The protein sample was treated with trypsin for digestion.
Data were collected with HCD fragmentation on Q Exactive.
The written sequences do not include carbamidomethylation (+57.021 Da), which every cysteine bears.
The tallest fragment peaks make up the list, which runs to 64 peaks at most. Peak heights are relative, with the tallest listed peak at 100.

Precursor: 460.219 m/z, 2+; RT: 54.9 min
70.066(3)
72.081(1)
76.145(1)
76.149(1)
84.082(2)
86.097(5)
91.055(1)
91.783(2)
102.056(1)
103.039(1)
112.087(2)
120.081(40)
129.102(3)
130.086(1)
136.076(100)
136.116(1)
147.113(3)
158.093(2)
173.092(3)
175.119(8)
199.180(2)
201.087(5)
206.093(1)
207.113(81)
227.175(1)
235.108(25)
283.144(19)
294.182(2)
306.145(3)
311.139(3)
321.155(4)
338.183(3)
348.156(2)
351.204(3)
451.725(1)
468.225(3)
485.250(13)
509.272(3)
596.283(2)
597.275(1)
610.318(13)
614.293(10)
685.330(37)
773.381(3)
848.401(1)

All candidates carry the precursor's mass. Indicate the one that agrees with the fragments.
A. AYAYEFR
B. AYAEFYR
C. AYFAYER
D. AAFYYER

B = AYAEFYR.

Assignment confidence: 99%
Peak labels: {"imm. E": 102.056, "imm. R-NH3": 112.087, "imm. F": 120.081, "imm. Y": 136.076, "y1-NH3": 158.093, "AE-CO internal": 173.092, "y1": 175.119, "AE internal": 201.087, "a2": 207.113, "b2": 235.108, "b3": 306.145, "y2-NH3": 321.155, "y2": 338.183, "AEF internal": 348.156, "y3-NH3": 468.225, "y3": 485.250, "y4-H2O": 596.283, "y4": 614.293, "y5": 685.330, "y6": 848.401}
Another precursor seems to contribute: FYTGTGFK (2+, m/z 460.73): y1 147.113, y2 294.182, b2 311.139, y3 351.204, y5 509.272, y6 610.318, y7 773.381